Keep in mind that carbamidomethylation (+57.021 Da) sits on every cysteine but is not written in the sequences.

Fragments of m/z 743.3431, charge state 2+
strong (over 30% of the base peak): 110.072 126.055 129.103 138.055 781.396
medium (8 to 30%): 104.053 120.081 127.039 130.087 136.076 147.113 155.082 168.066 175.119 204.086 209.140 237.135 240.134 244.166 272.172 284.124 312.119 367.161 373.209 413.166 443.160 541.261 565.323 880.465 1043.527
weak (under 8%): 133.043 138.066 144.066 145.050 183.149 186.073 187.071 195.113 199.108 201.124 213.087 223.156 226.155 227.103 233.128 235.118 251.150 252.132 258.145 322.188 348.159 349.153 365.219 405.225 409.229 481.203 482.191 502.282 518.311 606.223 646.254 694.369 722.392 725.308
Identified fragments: 175.119 is y1 | 272.172 is y2 | 409.229 is y3 | 565.323 is y5 | 694.369 is y6 | 781.396 is y7 | 880.465 is y8 | 1043.527 is y9 | 312.119 is b3 | 443.160 is b4 | 606.223 is b5 | 155.082 is a2 | 284.124 is a3 | 104.053 is Imm-M | 110.072 is Imm-H | 136.076 is Imm-Y
Assignment: (-17.03)-QAEMYVSEGVHPR
Confidence in the match: very strong
Other possibilities: none
Mods: cyclisation to pyroglutamate on the N-terminus
Molecular formula: C64H96N18O21S
Precursor mass error: -0.1 ppm
Backbone bonds with an ion: 9 of 12
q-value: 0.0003
Taxon: Trichuris suis
Neutral mass: 1484.672 Da
Order not fixed by the main ion series: Q1-E3, G9-V10

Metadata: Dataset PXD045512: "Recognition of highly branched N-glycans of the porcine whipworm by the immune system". The sample was prepared from Trichuris suis. Digestion: trypsin. Spectra were acquired on Q Exactive.